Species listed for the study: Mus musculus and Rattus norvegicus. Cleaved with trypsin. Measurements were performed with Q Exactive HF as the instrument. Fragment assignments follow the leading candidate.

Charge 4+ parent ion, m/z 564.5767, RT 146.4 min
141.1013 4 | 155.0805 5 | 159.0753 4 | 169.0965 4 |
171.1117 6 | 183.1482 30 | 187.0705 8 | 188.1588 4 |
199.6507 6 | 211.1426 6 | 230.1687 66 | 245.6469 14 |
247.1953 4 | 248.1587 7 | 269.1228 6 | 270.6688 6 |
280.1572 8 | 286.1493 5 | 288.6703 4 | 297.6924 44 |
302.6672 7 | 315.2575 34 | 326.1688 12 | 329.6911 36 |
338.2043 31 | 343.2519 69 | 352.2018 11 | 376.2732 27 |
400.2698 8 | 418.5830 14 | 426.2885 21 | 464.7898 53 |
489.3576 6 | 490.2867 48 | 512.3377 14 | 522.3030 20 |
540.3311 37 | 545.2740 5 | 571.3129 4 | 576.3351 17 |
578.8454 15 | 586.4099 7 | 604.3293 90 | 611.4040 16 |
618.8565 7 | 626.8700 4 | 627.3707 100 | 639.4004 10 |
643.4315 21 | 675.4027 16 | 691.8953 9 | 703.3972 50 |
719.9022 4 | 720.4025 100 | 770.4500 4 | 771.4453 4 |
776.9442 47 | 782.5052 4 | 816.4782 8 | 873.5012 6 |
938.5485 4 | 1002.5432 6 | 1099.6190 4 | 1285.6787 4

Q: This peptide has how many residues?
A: Peptide length = 16 residues.

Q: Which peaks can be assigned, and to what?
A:
376.2732  y1 +K[+229.1629]
489.3576  y2 +I
586.4099  y3 +P
643.4315  y4 +G
400.2698  y5^2+ +R
464.7898  y6^2+ +E
522.3030  y7^2+ +D
578.8454  y8^2+ +I
627.3707  y9^2+ +P
418.5830  y9^3+
691.8953  y10^2+ +E
720.4025  y11^2+ +G
776.9442  y12^2+ +I
343.2519  b1 +[+229.1629]-I
490.2867  b2 +M[+15.9949]
604.3293  b3 +N
703.3972  b4 +V
816.4782  b5 +I
873.5012  b6 +G
1002.5432  b7 +E
782.5052  y5-NH3
618.8565  y9-NH3^2+
426.2885  b2-CH4SO
540.3311  b3-CH4SO
639.4004  b4-CH4SO
938.5485  b7-CH4SO
315.2575  a1
576.3351  a3
675.4027  a4
155.0805  internal GP
159.0753  internal GE-CO
171.1117  internal IG
183.1482  internal PI-CO
187.0705  internal GE
211.1426  internal PI
286.1493  internal ER
326.1688  internal PID
230.1687  intact tag

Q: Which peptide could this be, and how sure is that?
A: [+229.1629]-IM[+15.9949]NVIGEPIDERGPIK[+229.1629]
Confidence: fairly high, 90%